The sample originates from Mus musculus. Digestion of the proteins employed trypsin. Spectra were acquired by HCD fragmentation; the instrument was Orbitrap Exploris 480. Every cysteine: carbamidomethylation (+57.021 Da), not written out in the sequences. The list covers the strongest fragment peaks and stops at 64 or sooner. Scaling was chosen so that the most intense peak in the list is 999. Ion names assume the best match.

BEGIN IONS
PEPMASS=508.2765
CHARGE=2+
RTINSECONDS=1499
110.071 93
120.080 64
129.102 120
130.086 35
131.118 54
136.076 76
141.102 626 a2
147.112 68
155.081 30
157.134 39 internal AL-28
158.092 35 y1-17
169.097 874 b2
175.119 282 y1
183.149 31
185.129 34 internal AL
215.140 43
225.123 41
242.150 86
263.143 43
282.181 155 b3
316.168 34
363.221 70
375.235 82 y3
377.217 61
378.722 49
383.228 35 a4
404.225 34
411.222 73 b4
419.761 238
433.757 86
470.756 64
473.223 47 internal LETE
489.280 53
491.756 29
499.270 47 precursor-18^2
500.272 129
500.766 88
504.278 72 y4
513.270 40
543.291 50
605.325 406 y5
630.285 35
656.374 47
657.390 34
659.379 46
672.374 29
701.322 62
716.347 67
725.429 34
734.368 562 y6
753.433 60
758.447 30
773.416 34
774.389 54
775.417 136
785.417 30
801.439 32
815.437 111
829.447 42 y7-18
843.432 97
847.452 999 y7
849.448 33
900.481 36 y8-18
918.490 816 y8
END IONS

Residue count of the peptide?
Its length is 9 residues.

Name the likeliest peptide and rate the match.
PALETESLR (confidence 99%)

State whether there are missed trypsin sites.
No missed cleavages.